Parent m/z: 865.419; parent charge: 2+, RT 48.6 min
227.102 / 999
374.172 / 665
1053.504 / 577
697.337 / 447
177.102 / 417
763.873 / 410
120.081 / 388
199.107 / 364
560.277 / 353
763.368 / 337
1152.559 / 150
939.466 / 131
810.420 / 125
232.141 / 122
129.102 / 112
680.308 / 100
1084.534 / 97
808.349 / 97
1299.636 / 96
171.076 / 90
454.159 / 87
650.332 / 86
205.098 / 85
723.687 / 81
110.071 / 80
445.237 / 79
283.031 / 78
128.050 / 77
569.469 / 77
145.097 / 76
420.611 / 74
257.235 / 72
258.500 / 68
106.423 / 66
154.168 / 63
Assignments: imm. H = 110.071; imm. F = 120.081; y1-H2O = 129.102; a2 = 177.102; int PE-CO = 199.107; b2 = 205.098; int PE = 227.102; int FPE = 374.172; y5 = 560.277; y11^2 = 650.332; y6-NH3 = 680.308; y6 = 697.337; y13^2 = 763.368; y13^2+i = 763.873; y7 = 810.420; y8 = 939.466; y9 = 1053.504; y10 = 1152.559; y11 = 1299.636
Match: GFPEFVNELHNNGQK
Est. probability: 0.99
PTMs: none | Elemental formula: C77H112N22O24 | Calculated mass: 1728.8220 Da | Intensity explained: 82% | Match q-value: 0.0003 | Stretches of unproven order: G1-F2, P3-E4, N11-K15

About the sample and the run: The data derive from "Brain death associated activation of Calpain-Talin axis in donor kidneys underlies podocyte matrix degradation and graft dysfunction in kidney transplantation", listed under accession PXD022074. The sample analysed here came from Homo sapiens. Recorded for this sample: run type: fraction series; material: kidney cortex biopsy, pooled; fraction: gel slice 03. Proteolysis: trypsin. These spectra were measured on Q Exactive HF.